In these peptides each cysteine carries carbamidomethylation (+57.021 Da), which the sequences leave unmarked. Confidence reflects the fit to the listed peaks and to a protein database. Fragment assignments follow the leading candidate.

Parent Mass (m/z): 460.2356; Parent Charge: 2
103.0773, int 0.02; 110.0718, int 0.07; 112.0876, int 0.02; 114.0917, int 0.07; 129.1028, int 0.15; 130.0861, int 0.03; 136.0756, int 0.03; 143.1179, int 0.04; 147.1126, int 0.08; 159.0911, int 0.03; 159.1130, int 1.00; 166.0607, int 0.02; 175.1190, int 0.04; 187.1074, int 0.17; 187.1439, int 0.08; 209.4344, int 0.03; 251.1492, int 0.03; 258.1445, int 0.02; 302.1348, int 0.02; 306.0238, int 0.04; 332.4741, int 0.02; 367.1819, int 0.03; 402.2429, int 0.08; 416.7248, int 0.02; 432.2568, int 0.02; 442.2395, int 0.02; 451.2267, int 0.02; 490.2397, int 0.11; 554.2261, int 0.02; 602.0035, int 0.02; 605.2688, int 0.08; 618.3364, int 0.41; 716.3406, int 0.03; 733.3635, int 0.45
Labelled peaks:
mz,ion
147.1126,y1
432.2568,y3
618.3364,y4
733.3635,y5
367.1819,y5 2+
187.1074,b2
302.1348,b3
129.1028,y1-H2O
130.0861,y1-NH3
258.1445,y2-H2O
716.3406,y5-NH3
159.1130,a2
451.2267,precursor-H2O 2+
112.0876,Imm-R-NH3
159.0911,Imm-W
Candidate: SVDWREK
Certainty: very strong, 99%
Matched intensity: 75%; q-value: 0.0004; Measured neutral mass: 918.457 Da

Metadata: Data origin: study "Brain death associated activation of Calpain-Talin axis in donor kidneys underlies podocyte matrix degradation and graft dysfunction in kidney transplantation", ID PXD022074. organism=Homo sapiens. Conditions of this sample: run type: fraction series; material: kidney cortex biopsy, pooled; fraction: gel slice 19. Digestion: trypsin. The experiment used Q Exactive HF as its mass spectrometer.